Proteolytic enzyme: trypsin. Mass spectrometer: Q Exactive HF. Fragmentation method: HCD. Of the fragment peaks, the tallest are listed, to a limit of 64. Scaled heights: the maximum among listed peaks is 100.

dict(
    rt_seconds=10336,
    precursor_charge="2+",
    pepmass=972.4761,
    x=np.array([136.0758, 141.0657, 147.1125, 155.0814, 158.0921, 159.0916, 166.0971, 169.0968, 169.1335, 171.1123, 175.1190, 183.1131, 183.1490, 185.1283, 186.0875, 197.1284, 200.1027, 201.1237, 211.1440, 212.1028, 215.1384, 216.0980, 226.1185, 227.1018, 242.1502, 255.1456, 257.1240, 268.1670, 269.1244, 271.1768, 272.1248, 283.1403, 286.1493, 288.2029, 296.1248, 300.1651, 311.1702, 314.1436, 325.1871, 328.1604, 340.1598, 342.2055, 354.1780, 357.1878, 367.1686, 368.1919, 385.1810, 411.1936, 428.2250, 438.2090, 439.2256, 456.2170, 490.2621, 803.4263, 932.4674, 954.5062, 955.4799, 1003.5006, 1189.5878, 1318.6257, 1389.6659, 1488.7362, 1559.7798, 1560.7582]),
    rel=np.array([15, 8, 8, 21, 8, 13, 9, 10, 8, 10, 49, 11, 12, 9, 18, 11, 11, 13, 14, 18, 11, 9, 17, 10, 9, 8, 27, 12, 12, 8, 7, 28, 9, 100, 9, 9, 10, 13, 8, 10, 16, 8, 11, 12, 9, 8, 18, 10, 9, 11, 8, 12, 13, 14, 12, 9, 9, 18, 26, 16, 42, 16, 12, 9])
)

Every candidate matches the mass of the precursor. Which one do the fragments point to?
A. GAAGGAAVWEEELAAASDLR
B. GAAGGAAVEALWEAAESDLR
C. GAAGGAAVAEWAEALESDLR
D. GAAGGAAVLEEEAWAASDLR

Answer: C

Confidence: firm
Marked peaks:
158.09 y1-NH3
159.09 imm W
171.11 internal AV
175.12 y1
185.13 internal AL
186.09 internal AGG
200.10 b3
242.15 internal AAV
257.12 b4
271.18 y2-NH3
272.12 internal AEA
286.15 a5
288.20 y2
314.14 b5
357.19 a6
367.17 b6-H2O
385.18 b6
428.23 a7
438.21 b7-H2O
456.22 b7
490.26 y4
803.43 y7
932.47 y8
1003.50 y9
1189.59 y10
1318.63 y11
1389.67 y12
1488.74 y13
1559.78 y14